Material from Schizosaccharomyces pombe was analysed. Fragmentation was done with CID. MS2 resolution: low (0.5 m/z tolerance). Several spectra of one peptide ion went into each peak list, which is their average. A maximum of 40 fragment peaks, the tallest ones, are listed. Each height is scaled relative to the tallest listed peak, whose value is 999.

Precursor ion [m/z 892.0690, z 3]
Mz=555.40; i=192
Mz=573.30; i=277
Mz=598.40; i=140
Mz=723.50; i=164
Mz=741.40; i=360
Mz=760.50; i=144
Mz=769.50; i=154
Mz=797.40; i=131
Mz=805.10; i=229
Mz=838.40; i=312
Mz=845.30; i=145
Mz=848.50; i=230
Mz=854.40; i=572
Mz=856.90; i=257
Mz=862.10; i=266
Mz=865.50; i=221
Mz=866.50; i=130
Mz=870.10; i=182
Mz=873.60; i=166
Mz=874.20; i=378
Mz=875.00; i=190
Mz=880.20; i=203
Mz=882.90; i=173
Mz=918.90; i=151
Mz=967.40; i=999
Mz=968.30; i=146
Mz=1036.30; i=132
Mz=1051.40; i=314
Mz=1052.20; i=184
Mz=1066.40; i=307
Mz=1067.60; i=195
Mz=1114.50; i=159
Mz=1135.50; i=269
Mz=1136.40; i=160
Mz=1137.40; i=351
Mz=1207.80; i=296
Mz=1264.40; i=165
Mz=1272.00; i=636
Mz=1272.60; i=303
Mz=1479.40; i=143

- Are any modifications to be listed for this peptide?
  Yes, the following: oxidation on M20.

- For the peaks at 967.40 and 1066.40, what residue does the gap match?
  The two peaks differ by 99.00; this matches valine (V), residue mass 99.07.

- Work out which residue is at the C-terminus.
  That is leucine or isoleucine (L/I).

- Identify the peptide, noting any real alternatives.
  EKESVPAPDLEDQVAVEDEM(ox)ADEL (prob. 99%)

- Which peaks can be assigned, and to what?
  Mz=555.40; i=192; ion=?
Mz=573.30; i=277; ion=b5
Mz=598.40; i=140; ion=b11^2+
Mz=723.50; i=164; ion=?
Mz=741.40; i=360; ion=b7
Mz=760.50; i=144; ion=b14-18^2+
Mz=769.50; i=154; ion=b14^2+
Mz=797.40; i=131; ion=?
Mz=805.10; i=229; ion=b15^2+
Mz=838.40; i=312; ion=b8 or y7
Mz=845.30; i=145; ion=?
Mz=848.50; i=230; ion=?
Mz=854.40; i=572; ion=b16^2+
Mz=856.90; i=257; ion=?
Mz=862.10; i=266; ion=?
Mz=865.50; i=221; ion=?
Mz=866.50; i=130; ion=?
Mz=870.10; i=182; ion=?
Mz=873.60; i=166; ion=?
Mz=874.20; i=378; ion=?
Mz=875.00; i=190; ion=?
Mz=880.20; i=203; ion=?
Mz=882.90; i=173; ion=?
Mz=918.90; i=151; ion=b17^2+
Mz=967.40; i=999; ion=y8
Mz=968.30; i=146; ion=y8 iso1
Mz=1036.30; i=132; ion=?
Mz=1051.40; i=314; ion=?
Mz=1052.20; i=184; ion=?
Mz=1066.40; i=307; ion=y9
Mz=1067.60; i=195; ion=y9 iso1
Mz=1114.50; i=159; ion=b20^2+
Mz=1135.50; i=269; ion=?
Mz=1136.40; i=160; ion=?
Mz=1137.40; i=351; ion=y10
Mz=1207.80; i=296; ion=b22^2+
Mz=1264.40; i=165; ion=?
Mz=1272.00; i=636; ion=b23^2+
Mz=1272.60; i=303; ion=?
Mz=1479.40; i=143; ion=?

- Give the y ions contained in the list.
  y8, y9 and y10.

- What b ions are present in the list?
  b5, b7, b11, b14, b15, b16, b17, b20, b22 and b23.